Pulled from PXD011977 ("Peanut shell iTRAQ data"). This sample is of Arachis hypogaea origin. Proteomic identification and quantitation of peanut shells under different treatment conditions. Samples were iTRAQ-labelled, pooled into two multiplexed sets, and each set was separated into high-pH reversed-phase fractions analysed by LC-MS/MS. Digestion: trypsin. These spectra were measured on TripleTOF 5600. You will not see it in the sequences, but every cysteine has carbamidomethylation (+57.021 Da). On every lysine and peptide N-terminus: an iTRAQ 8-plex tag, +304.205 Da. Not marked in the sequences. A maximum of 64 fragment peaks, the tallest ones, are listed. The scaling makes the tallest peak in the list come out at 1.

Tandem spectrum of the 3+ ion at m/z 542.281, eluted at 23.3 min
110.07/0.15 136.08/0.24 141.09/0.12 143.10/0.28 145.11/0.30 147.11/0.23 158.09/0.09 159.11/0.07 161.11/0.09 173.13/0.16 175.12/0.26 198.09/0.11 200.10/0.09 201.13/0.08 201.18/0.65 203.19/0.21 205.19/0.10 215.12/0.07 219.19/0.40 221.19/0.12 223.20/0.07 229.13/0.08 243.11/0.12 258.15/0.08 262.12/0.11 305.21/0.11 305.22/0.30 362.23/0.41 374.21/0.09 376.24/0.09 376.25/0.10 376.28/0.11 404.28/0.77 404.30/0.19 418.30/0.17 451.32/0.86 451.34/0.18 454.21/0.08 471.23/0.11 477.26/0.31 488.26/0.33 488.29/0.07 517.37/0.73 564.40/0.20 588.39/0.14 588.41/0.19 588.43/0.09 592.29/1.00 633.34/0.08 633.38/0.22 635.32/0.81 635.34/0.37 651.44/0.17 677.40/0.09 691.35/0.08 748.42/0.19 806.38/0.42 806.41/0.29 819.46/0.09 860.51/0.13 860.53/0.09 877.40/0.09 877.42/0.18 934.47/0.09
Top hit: GN(deam)DVDAIFNQAR, very strong
Mods: deamidation on N2
Monoisotopic mass: 1623.8160 Da
Matched intensity: 32%
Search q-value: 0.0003
Observed mass: 1623.821 Da
Peak identities: y1-NH3 = 158.09, y1 = 175.12, y2-NH3 = 229.13, tag ion = 305.21, b1 = 362.23, y3 = 374.21, y4-NH3 = 471.23, b2 = 477.26, y4 = 488.26, b3 = 592.29, y5 = 635.32, b4 = 691.35, y6 = 748.42, b5 = 806.38, y7 = 819.46, b6 = 877.42, y8 = 934.47